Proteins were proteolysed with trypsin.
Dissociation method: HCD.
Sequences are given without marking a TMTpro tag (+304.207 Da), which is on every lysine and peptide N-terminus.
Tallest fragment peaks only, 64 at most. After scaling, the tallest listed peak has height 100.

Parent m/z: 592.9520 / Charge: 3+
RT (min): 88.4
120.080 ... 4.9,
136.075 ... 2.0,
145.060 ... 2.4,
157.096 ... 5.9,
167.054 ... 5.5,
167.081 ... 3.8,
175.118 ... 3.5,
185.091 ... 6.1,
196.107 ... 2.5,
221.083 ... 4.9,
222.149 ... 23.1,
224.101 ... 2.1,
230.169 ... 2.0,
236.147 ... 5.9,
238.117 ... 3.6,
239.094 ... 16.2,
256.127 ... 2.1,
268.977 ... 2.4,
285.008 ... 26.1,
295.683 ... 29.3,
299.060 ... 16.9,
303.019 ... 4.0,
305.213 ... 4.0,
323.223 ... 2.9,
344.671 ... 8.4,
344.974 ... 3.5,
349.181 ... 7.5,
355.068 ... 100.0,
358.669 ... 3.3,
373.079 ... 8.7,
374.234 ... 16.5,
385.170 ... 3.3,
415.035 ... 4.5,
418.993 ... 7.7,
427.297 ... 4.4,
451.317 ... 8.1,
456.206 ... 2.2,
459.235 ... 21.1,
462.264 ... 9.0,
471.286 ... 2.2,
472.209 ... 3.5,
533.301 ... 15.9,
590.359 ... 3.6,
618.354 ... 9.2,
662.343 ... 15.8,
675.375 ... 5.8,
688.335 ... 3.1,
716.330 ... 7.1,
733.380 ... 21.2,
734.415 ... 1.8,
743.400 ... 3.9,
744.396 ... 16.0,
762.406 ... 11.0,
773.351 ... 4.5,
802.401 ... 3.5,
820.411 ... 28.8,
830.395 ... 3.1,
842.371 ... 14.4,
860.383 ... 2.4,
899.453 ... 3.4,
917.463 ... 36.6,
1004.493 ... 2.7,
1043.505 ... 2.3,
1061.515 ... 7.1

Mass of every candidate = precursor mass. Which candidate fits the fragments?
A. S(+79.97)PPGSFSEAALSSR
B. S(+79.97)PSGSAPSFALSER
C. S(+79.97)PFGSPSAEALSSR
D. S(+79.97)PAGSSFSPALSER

S(+79.97)PFGSPSAEALSSR, listed as C.

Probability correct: 0.99
Interpreted peaks:
mz,ion
175.118,y1
349.181,y3
462.264,y4
533.301,y5
662.343,y6
733.380,y7
820.411,y8
917.463,y9
459.235,y9++
1004.493,y10
1061.515,y11
472.209,b1
716.330,b3
773.351,b4
860.383,b5
802.401,y8-H2O
899.453,y9-H2O
1043.505,y11-H2O
471.286,b2-H3PO4
618.354,b3-H3PO4
675.375,b4-H3PO4
762.406,b5-H3PO4
842.371,b5-H2O
688.335,a3
238.117,internal PSA-H2O
256.127,internal PSA
385.170,internal PSAE
456.206,internal PSAEA
120.080,immonium F
305.213,intact tag